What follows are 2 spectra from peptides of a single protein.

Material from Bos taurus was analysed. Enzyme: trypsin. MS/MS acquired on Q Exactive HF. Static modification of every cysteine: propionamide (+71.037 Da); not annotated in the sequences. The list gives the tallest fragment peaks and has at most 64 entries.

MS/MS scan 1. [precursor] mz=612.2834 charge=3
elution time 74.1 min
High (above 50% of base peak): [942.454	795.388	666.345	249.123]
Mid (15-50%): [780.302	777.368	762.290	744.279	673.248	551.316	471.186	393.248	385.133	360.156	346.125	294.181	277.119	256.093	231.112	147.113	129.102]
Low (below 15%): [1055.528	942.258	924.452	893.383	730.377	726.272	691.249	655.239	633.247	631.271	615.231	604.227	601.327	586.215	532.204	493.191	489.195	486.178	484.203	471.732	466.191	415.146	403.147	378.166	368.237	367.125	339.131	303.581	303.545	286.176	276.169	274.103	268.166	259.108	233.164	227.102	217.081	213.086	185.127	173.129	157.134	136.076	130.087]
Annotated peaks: 147.113 [y1+]; 294.181 [y2+]; 393.248 [y3+]; 551.316 [y5+]; 666.345 [y6+]; 795.388 [y7+]; 942.454 [y8+]; 471.732 [y8++]; 1055.528 [y9+]; 277.119 [b2+]; 378.166 [b3+]; 780.302 [b7+]; 893.383 [b8+]; 129.102 [y1-H2O+]; 130.087 [y1-NH3+]; 276.169 [y2-H2O+]; 777.368 [y7-H2O+]; 924.452 [y8-H2O+]; 259.108 [b2-H2O+]; 360.156 [b3-H2O+]; 489.195 [b4-H2O+]; 604.227 [b5-H2O+]; 691.249 [b6-H2O+]; 762.290 [b7-H2O+]; 249.123 [a2+]; 157.134 [internal-AI-CO]; 185.127 [internal-AI]; 256.093 [internal-DSA-H2O]; 274.103 [internal-DSA]; 346.125 [internal-TED]; 403.147 [internal-EDSA]; 493.191 [internal-FTED]
Likeliest peptide: EFTEDSAIFEDGTVFK
Confidence: high, 99%
Not ruled out: none close

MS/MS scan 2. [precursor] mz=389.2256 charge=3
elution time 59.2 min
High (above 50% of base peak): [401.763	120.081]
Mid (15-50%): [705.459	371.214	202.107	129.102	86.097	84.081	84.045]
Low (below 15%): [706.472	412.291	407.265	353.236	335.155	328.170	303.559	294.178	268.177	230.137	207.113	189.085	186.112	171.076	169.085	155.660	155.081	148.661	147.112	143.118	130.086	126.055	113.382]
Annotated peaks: 147.112 [y1+]; 294.178 [y2+]; 407.265 [y3+]; 705.459 [y6+]; 353.236 [y6++]; 401.763 [y7++]; 268.177 [y7+++]; 129.102 [y1-H2O+]; 130.086 [y1-NH3+]; 189.085 [a2+]; 155.081 [internal-PG]; 412.291 [internal-GIKL]; 84.045 [Imm-E-H2O]; 84.081 [Imm-K-NH3]; 86.097 [Imm-L/I]; 120.081 [Imm-F]
Likeliest peptide: ESFPGIKLFK
Confidence: high, 99%
Not ruled out: none close

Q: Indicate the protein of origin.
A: Flavin-containing monooxygenase 3 (FMO3, Q8HYJ9).

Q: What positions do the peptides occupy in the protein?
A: ESFPGIKLFK (158-167), EFTEDSAIFEDGTVFK (305-320).

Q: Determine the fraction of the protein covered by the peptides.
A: They cover 5% of the protein, 26 of its 532 residues.